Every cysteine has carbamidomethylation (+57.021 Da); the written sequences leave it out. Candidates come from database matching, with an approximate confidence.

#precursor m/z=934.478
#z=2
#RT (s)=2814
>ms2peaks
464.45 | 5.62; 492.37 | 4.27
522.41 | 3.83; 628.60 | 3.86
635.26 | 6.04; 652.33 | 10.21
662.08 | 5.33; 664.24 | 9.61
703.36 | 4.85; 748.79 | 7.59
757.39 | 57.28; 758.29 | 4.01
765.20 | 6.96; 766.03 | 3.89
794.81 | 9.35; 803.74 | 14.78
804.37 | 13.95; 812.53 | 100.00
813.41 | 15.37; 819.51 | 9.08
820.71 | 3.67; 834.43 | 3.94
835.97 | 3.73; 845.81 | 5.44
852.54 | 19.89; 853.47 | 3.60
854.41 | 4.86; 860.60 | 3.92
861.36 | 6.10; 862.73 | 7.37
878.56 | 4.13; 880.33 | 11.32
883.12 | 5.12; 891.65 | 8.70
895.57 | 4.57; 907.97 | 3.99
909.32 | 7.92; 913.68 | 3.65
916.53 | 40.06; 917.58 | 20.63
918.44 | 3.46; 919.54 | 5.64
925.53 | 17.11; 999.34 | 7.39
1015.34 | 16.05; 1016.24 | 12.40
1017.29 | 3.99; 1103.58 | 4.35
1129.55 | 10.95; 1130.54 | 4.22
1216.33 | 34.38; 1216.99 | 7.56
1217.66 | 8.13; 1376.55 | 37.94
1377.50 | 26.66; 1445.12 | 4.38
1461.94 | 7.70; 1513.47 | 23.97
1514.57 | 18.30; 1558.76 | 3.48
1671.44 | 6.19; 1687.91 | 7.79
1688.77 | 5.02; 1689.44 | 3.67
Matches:
1) IIQHCSNYSTQELLR[Label:13C(6)] (0.99)
PTMs: a heavy SILAC label on R15
Chemical formula: C73[13C]6H128N24O26S
Matched intensity: 56%
Cleavages seen: 8 of 14
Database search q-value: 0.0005
Protein match: Dynamin-1-like protein (Dnm1l, Q8K1M6)
Location: 442-456
Taxon: Mus musculus
Observed mass: 1866.941 Da
Assigned peaks:
635.26 b5-NH3
652.33 b5
664.24 y5
757.39 y12^2
765.20 y6
766.03 y6 M+1
812.53 y13-H2O^2
834.43 y7-H2O
852.54 y7
853.47 y7 M+1
925.53 precursor-H2O^2
999.34 b8-NH3
1015.34 y8
1129.55 y9
1130.54 y9 M+1
1216.33 y10
1376.55 y11
1377.50 y11 M+1
1513.47 y12
1514.57 y12 M+1

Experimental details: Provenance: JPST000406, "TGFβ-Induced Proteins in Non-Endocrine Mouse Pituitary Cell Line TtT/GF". Source organism: Mus musculus. Sample conditions: strain: TtT/GF; material: cultured cells; silac mix: vehicle (light) and SB431542 TGFβ receptor I inhibitor (heavy); fraction: fraction 15. Protease for the digest: trypsin. Instrument | LTQ Orbitrap. MS2 resolution: low (0.5 m/z tolerance).